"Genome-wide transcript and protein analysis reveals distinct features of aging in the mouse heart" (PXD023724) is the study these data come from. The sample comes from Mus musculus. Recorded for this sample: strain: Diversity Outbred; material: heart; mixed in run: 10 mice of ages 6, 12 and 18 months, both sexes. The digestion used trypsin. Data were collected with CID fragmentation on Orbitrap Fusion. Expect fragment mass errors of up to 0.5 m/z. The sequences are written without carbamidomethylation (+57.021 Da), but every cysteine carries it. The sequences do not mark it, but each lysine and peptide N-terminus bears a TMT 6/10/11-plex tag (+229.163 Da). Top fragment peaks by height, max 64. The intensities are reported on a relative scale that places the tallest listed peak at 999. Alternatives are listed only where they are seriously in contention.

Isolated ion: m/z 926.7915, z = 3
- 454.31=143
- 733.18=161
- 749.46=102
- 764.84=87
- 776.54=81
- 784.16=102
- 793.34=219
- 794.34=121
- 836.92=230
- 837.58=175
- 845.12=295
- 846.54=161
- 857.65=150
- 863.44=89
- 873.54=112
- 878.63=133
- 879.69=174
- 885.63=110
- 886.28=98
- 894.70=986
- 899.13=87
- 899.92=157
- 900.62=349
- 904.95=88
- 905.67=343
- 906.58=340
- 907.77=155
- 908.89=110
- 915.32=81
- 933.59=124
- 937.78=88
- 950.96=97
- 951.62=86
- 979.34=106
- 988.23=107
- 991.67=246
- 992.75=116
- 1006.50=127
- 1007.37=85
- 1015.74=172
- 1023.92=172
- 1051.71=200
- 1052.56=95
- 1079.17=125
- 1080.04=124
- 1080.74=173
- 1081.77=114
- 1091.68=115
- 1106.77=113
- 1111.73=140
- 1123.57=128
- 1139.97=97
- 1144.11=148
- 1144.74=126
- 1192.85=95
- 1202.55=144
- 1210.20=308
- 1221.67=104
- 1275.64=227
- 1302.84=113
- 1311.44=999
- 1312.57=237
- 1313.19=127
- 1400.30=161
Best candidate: MMLQATGETITEDDIEELMK, carrying a sodium ion in place of a proton (+21.982 Da) at an undetermined site
Estimated confidence: probable, 90%
Lower-ranked matches: none in contention
Source protein: Troponin C, slow skeletal and cardiac muscles (Tnnc1, P19123)
Position in protein: 119-138
Species: Mus musculus
Identified fragments:
- 454.31=143 [?]
- 733.18=161 [?]
- 749.46=102 [y4]
- 764.84=87 [?]
- 776.54=81 [?]
- 784.16=102 [?]
- 793.34=219 [?]
- 794.34=121 [?]
- 836.92=230 [b13 2+]
- 837.58=175 [?]
- 845.12=295 [?]
- 846.54=161 [?]
- 857.65=150 [?]
- 863.44=89 [?]
- 873.54=112 [?]
- 878.63=133 [y5]
- 879.69=174 [?]
- 885.63=110 [b14-H2O 2+]
- 886.28=98 [?]
- 894.70=986 [b14 2+]
- 899.13=87 [?]
- 899.92=157 [?]
- 900.62=349 [?]
- 904.95=88 [?]
- 905.67=343 [b6]
- 906.58=340 [?]
- 907.77=155 [?]
- 908.89=110 [?]
- 915.32=81 [?]
- 933.59=124 [?]
- 937.78=88 [y14 2+]
- 950.96=97 [b15 2+]
- 951.62=86 [?]
- 979.34=106 [?]
- 988.23=107 [y15 2+]
- 991.67=246 [y6]
- 992.75=116 [y6 isotope]
- 1006.50=127 [?]
- 1007.37=85 [?]
- 1015.74=172 [b16 2+]
- 1023.92=172 [y16 2+]
- 1051.71=200 [?]
- 1052.56=95 [?]
- 1079.17=125 [?]
- 1080.04=124 [?]
- 1080.74=173 [?]
- 1081.77=114 [?]
- 1091.68=115 [b8]
- 1106.77=113 [y7]
- 1111.73=140 [?]
- 1123.57=128 [?]
- 1139.97=97 [?]
- 1144.11=148 [y18 2+]
- 1144.74=126 [?]
- 1192.85=95 [?]
- 1202.55=144 [?]
- 1210.20=308 [?]
- 1221.67=104 [?]
- 1275.64=227 [?]
- 1302.84=113 [?]
- 1311.44=999 [?]
- 1312.57=237 [?]
- 1313.19=127 [?]
- 1400.30=161 [?]